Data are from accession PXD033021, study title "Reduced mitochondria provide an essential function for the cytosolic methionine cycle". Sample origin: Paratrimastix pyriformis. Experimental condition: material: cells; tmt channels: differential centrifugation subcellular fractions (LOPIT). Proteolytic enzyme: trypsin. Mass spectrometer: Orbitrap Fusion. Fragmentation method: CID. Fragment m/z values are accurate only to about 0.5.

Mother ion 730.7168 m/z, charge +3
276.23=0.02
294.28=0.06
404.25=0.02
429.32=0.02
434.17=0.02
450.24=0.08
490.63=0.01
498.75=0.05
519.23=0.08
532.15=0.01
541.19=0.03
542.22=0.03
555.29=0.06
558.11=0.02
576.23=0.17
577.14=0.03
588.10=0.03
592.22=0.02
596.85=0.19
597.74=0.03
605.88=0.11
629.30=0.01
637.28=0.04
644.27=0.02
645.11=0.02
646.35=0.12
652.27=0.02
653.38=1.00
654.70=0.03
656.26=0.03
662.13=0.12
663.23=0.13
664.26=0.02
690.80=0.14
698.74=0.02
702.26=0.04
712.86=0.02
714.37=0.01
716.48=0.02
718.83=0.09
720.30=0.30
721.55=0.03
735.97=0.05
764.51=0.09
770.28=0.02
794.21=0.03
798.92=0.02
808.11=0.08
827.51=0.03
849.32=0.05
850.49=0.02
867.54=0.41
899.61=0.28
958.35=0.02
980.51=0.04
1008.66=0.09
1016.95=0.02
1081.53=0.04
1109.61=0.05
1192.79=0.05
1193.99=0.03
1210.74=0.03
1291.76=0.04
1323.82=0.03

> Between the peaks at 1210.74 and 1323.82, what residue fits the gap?
The difference is 113.08, which corresponds to leucine or isoleucine (L/I), residue mass 113.08.

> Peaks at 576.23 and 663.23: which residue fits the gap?
A gap of 87.00 fits serine (S), residue mass 87.03.

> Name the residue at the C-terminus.
R = arginine.

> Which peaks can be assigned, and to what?
653.38: b10-H2O²⁺, 867.54: y8, 720.30: y7, 899.61: b6, 596.85: b9-H2O²⁺, 576.23: y5, 663.23: y6, 646.35: y12²⁺, 662.13: b10²⁺, 605.88: b9²⁺, 1008.66: b17²⁺, 764.51: b12²⁺, 519.23: y4, 450.24: b6²⁺, 808.11: b13²⁺, 1109.61: b8, 849.32: y8-H2O, 735.97: b11²⁺, 980.51: y9, 637.28: y12-H2O²⁺, 1291.76: y12, 1081.53: y10, 827.51: b14-H2O²⁺, 541.19: y10²⁺, 656.26: b4, 1323.82: b10, 577.14: y5 13C, 1210.74: b9, 276.23: y2, 664.26: y6 13C, 850.49: y8-H2O 13C, 404.25: y3

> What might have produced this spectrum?
1) [TMT6plex]-QALNNEPITIFGSGDQTR	firm

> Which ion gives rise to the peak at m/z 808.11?
The m/z 808.11 peak is b13²⁺, meaning the first 13 residues (QALNNEPITIFGS), charge 2+.